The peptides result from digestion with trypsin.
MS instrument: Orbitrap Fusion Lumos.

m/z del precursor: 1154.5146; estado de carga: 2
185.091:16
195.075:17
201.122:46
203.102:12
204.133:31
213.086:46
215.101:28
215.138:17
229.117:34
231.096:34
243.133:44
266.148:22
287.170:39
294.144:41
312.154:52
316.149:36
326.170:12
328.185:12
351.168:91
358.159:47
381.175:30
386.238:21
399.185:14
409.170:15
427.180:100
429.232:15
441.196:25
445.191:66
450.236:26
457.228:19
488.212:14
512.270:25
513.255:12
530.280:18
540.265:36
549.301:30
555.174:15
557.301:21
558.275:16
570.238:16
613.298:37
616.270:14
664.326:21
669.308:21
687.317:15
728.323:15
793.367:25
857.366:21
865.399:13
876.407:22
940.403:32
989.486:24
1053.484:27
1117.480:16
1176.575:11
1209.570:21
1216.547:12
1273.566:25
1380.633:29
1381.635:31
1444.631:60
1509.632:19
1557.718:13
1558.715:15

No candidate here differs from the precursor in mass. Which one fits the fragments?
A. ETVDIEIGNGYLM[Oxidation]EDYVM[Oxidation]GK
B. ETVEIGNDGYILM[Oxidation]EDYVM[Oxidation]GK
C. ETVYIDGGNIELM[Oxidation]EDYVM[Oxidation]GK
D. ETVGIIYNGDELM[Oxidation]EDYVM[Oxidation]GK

A, namely ETVDIEIGNGYLM[Oxidation]EDYVM[Oxidation]GK. b and y ions matched: 11 for A, 8 for B, 8 for C and 8 for D.

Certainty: near certain
Peaks accounted for:
- 427.180: b4-H2O
- 351.168: y3
- 445.191: b4
- 1444.631: y13-CH4SO
- 312.154: b3-H2O
- 358.159: DIE internal
- 213.086: b2-H2O
- 287.170: y3-CH4SO
- 613.298: y5
- 540.265: b5-H2O
- 316.149: TVD internal
- 231.096: b2
- 940.403: y8-CH4SO
- 204.133: y2
- 549.301: y5-CH4SO
- 1053.484: y9-CH4SO
- 450.236: y4
- 1273.566: y11-CH4SO
- 793.367: y7-CH4SO
- 386.238: y4-CH4SO
- 664.326: y6-CH4SO
- 857.366: y7
- 669.308: b6-H2O
- 457.228: VDIE internal
- 530.280: a5
- 1117.480: y9
- 558.275: b5
- 429.232: TVDI internal
- 728.323: y6
- 555.174: M[Oxidation]EDY internal
- 1558.715: y14-CH4SO+i
- 687.317: b6
- 1557.718: y14-CH4SO
- 1216.547: y10-CH4SO
- 203.102: a2
- 328.185: VDI internal